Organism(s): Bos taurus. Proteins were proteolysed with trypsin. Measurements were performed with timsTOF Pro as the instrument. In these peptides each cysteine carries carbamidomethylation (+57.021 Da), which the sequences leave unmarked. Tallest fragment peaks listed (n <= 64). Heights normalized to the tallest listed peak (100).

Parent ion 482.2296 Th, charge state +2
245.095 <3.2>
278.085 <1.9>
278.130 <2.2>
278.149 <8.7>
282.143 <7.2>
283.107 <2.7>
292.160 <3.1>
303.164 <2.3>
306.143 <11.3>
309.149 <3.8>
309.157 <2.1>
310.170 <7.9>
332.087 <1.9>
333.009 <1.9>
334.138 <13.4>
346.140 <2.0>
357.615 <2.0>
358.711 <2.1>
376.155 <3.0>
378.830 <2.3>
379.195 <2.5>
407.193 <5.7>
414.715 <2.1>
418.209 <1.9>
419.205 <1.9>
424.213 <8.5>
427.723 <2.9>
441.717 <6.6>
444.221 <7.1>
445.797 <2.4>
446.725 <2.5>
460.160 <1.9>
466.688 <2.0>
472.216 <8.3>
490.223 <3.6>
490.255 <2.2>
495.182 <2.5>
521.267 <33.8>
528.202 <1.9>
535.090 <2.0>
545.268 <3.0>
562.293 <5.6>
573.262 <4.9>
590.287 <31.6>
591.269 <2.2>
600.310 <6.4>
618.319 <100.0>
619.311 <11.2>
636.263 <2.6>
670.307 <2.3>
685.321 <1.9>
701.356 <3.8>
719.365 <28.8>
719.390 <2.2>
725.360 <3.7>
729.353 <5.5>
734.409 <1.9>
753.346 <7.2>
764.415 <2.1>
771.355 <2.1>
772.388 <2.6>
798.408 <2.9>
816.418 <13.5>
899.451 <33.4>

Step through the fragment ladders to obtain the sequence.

The uncharged mass of the precursor at m/z 482.2296 (2+) is 962.445 Da.

y-ion ladder, read starting at the C-terminus, from H2O plus a proton (19.018):
y2 310.170: +291.152 = maybe K + Y; order not shown
y3 424.213: +114.043 = N
y4 521.267: +97.054 = P
y5 618.319: +97.052 = P
y6 719.365: +101.046 = T
y7 816.418: +97.053 = P
Between the last y ion and the whole peptide (MH+): 147.03 = M(+15.99)

The b ions, taken from the N-terminus, build up from a proton (1.007):
b2 245.095: +244.088 = maybe D + E, or M(+15.99) + P; order not shown
b3 346.140: +101.045 = T

The steps fix M[Oxidation]PTPPN[291.152 Da], where a mass stands for residues that they leave open.

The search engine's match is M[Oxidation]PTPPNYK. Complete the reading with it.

291.152 Da is YK, whose residues add up to 291.158.
The peptide's calculated mass is 962.453 Da.

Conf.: very high, 99%
Marked peaks: 618.32 is y5; 521.27 is y4; 590.29 is b6-CH4SO; 719.37 is y6; 816.42 is y7; 424.21 is y3; 472.22 is int(PPNY); 310.17 is y2; 282.14 is b3-CH4SO; 753.35 is b7-CH4SO; 407.19 is y3-NH3; 701.36 is y6-H2O; 245.10 is b2; 292.16 is y2-H2O; 798.41 is y7-H2O; 379.20 is b4-CH4SO; 346.14 is b3